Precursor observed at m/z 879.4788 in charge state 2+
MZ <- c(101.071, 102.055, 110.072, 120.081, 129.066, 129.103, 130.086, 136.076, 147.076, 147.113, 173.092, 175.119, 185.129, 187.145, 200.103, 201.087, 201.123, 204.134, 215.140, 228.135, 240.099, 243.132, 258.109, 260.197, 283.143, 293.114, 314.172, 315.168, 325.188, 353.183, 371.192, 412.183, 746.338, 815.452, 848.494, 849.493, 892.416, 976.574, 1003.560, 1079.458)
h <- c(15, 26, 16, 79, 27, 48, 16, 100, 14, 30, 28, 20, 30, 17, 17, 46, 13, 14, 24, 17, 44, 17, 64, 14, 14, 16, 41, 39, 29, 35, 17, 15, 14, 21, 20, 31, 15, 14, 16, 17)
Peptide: LAELDQQMIQTLNLK
Est. probability: 0.90
PTMs: none; Precursor mass error: +2.1 ppm; Share of listed intensity explained: 20%; Cleavages seen: 4 of 14; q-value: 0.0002; Organism: Vibrio cholerae; Measured neutral mass: 1756.943 Da
Labelled peaks:
- 101.071: imm. Q
- 102.055: imm. E
- 129.103: y1-H2O
- 130.086: y1-NH3
- 147.113: y1
- 185.129: b2
- 260.197: y2
- 314.172: b3

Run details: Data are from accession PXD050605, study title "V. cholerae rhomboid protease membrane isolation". The analysed material came from Vibrio cholerae O1 biovar El Tor str. N16961. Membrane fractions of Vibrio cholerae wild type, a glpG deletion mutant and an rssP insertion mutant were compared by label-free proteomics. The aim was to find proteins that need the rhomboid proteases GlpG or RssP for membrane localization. Recorded for this sample: strain: N16961; material: membrane fraction; fraction: gel band 10. Digestion protease: trypsin. Instrument = Orbitrap Fusion Lumos.